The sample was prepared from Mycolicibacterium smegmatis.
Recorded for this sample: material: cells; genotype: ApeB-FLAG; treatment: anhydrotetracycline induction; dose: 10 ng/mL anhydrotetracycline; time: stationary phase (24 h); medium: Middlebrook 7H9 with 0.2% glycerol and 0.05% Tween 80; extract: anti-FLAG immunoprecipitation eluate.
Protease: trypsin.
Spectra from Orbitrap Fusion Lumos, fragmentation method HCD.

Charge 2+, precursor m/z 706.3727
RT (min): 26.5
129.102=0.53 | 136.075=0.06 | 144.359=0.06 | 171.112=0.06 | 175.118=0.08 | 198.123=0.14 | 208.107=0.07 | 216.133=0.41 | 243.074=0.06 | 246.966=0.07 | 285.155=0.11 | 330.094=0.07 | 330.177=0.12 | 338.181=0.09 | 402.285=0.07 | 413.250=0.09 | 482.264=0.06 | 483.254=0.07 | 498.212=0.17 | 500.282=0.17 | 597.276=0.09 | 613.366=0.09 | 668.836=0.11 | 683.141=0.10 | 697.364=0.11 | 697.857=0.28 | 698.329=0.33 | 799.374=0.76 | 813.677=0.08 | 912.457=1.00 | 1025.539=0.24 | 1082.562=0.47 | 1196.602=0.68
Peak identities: y1 +R at 175.118, y2 +Y at 338.181, y3 +C[Carbamidomethyl] at 498.212, y4 +V at 597.276, y5 +T at 698.329, y6 +T at 799.374, y7 +L at 912.457, y8 +L at 1025.539, y9 +G at 1082.562, y10 +N at 1196.602, b2 +SK at 216.133, b3 +N at 330.177, b5 +GL at 500.282, b6 +L at 613.366, b2-H2O at 198.123, b5-NH3 at 483.254, prec-H2O^2+ at 697.364, prec-NH3^2+ at 697.857, internal-GL at 171.112, internal-NGL at 285.155, internal-KNGL at 413.250, immonium Y at 136.075
Likeliest peptide: SKNGLLTTVC[Carbamidomethyl]YR (secure, 99%)
Mods: carbamidomethylation on C10
Chemical formula: C60H102N18O19S
Mass error: +1.4 ppm
Share of listed intensity explained: 81%
Cleavages seen: 10 of 11
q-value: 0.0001
Species: Mycolicibacterium smegmatis
Observed mass: 1410.731 Da
Residues the ladder does not order: S1-K2